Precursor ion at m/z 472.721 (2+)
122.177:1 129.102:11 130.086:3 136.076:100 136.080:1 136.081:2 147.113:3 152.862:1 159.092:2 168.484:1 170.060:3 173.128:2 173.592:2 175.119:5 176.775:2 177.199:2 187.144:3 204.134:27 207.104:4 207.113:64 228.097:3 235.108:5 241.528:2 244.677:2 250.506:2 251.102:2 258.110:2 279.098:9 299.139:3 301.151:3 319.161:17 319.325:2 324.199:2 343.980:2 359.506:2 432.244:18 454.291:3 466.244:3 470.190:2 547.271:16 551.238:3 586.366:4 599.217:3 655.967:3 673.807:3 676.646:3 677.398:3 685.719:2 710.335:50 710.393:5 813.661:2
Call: AYYDLDGK
Chance of being right: 99%
Formula: C43H61N9O15
Monoisotopic mass: 943.4287 Da
Backbone bonds with an ion: 6 of 7
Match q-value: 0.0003
Order not fixed by the main ion series: A1-Y2
Assignments:
147.113: y1
204.134: y2
319.161: y3
432.244: y4
547.271: y5
710.335: y6
235.108: b2
129.102: y1-H2O
130.086: y1-NH3
301.151: y3-H2O
207.113: a2
251.102: int(YD-CO)
279.098: int(YD)
136.076: immonium Y

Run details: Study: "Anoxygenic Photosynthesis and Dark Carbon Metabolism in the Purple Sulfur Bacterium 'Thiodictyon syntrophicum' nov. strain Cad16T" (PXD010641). The sample was obtained from Candidatus Thiodictyon syntrophicum str. Cad16. Sample details: strain: Cad16T; genome: GCA_002813775.1; material: cells from in situ dialysis bag culture; medium: autotrophic Pfennig's medium II; setting: Lake Cadagno chemocline, in situ. The enzyme used for digestion was trypsin. Spectra were acquired by HCD fragmentation; the instrument was Q Exactive.